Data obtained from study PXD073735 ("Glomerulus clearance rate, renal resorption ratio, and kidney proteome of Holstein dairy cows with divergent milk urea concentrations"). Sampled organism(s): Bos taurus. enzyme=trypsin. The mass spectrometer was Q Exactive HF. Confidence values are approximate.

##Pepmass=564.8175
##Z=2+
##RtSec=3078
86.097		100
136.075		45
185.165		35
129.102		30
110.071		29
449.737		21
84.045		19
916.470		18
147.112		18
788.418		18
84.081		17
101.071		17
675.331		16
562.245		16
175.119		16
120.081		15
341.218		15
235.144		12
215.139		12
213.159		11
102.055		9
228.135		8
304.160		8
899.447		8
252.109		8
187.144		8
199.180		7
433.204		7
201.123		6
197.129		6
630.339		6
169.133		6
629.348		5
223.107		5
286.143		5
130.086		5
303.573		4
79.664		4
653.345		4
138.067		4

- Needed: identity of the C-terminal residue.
  Arginine, R.

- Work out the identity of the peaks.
  175.119 -> y1 +R; 304.160 -> y2 +E; 433.204 -> y3 +E; 562.245 -> y4 +E; 675.331 -> y5 +L; 788.418 -> y6 +L; 916.470 -> y7 +Q; 213.159 -> b2 +LV; 341.218 -> b3 +Q; 899.447 -> y7-NH3; 449.737 -> y7-H2O²⁺; 185.165 -> a2; 228.135 -> int. VQ; 84.045 -> imm. E-H2O; 86.097 -> imm. L/I; 101.071 -> imm. Q; 102.055 -> imm. E

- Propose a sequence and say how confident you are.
  LVQLLEEER (confidence 0.99)

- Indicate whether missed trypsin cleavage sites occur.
  Zero missed sites.

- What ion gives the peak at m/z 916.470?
  The peak at m/z 916.470 comes from y7, that is, the last 7 residues (QLLEEER), charge 1+.

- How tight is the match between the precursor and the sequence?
  Theoretical m/z 564.8166; mass error +1.6 ppm.

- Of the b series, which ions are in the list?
  b2 and b3.